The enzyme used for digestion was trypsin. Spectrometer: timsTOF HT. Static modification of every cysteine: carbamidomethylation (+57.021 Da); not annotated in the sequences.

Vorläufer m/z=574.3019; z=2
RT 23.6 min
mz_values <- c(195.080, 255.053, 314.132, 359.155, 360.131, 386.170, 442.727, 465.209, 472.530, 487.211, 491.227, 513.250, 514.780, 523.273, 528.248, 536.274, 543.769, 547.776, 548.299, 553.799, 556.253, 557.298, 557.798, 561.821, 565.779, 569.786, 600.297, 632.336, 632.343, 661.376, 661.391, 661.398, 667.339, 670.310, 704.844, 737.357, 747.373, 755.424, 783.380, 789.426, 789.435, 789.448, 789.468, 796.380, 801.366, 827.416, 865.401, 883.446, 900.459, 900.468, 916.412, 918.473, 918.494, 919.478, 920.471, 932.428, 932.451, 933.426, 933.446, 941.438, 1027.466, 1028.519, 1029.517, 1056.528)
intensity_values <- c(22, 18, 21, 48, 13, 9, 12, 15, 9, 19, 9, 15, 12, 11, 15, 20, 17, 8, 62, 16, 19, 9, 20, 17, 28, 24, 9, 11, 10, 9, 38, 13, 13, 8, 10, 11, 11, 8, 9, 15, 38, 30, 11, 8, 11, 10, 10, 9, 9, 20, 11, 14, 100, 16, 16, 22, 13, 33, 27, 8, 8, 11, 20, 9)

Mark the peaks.
548.299: y5
661.391: y6 +L
789.448: y7 +Q
918.494: y8 +E
359.155: b3 +TQE
487.211: b4 +Q
600.297: b5 +L
801.366: b7 +SN
900.468: y8-18
1028.519: y9-18
1029.517: y9-17
514.780: y9-18^2
670.310: b6-17
565.779: parent-17^2

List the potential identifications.
TQEQLSNLSK
Confidence: near certain, 99%
Close rivals: none in contention

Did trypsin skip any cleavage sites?
Zero.

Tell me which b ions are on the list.
b3, b4, b5 and b7.

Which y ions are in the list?
y5, y6, y7 and y8.

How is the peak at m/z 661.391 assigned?
m/z 661.391 is y6: the last 6 residues (LSNLSK), charge 1+.